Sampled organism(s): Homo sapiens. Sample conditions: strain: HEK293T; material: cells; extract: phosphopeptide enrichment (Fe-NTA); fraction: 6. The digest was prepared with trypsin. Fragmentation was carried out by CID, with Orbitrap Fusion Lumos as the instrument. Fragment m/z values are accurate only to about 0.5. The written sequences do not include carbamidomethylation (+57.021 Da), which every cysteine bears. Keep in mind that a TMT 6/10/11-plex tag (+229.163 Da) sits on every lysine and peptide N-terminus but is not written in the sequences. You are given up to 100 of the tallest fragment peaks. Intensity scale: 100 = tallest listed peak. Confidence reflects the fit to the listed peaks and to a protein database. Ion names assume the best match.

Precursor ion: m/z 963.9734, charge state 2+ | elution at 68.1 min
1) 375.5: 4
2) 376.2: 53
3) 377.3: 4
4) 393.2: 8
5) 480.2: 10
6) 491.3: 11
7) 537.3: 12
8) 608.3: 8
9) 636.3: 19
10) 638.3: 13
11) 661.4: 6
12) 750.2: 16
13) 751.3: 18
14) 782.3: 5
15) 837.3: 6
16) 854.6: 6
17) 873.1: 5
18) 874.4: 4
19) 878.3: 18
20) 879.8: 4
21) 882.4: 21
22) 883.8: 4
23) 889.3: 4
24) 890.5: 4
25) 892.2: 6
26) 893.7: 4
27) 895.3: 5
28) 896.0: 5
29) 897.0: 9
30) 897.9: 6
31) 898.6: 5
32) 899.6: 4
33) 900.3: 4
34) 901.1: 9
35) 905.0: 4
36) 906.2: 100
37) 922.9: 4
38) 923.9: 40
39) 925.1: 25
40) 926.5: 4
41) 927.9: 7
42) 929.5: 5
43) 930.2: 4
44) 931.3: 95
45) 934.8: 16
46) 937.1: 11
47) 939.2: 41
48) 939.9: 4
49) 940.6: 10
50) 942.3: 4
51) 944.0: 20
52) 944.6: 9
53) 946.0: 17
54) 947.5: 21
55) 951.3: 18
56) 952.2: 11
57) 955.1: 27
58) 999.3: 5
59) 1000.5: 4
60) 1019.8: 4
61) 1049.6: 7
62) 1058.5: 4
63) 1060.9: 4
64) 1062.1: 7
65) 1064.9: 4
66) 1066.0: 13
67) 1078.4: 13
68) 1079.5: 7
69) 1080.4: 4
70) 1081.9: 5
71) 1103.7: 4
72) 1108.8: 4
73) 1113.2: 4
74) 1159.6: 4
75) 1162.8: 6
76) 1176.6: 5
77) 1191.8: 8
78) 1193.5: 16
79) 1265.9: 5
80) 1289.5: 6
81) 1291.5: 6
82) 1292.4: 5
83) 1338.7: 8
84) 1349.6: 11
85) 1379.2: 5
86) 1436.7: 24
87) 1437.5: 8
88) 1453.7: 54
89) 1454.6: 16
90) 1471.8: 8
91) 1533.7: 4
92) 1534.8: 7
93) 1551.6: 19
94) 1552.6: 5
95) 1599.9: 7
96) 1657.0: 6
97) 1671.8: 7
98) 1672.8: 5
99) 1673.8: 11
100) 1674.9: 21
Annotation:
| m/z | ion |
|---|---|
| 376.2 | y1 |
| 491.3 | y2 |
| 638.3 | y3 |
| 751.3 | y4 |
| 882.4 | y5 |
| 1291.5 | y8 |
| 393.2 | b1 |
| 480.2 | b2 |
| 537.3 | b3 |
| 636.3 | b4 |
| 750.2 | b5 |
| 878.3 | b6 |
| 1176.6 | b8 |
| 1289.5 | b9 |
| 1551.6 | b11 |
| 951.3 | y6-H3PO4 |
| 1193.5 | y8-H3PO4 |
| 1349.6 | y10-H3PO4 |
| 947.5 | b7-H3PO4 |
| 1078.4 | b8-H3PO4 |
| 1338.7 | b10-H3PO4 |
| 1453.7 | b11-H3PO4 |
| 1533.7 | b11-H2O |
| 608.3 | a4 |
| 1436.7 | b10 or y11-H3PO4 |
| 955.1 | prec-H2O(2+) |
| 377.3 | y1 M+1 |
| 952.2 | y6-H3PO4 M+1 |
| 1292.4 | y8 M+1 |
| 1454.6 | b11-H3PO4 M+1 |
| 1552.6 | b11 M+1 |
Assignment: YSGVNQS(ph)MLFDK
Match confidence: secure, 99%
Modified residues: phosphorylation on S7
Formula: C77[13C]8H134N17[15N]2O27PS
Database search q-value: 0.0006
Species: Homo sapiens
Precursor neutral mass: 1925.932 Da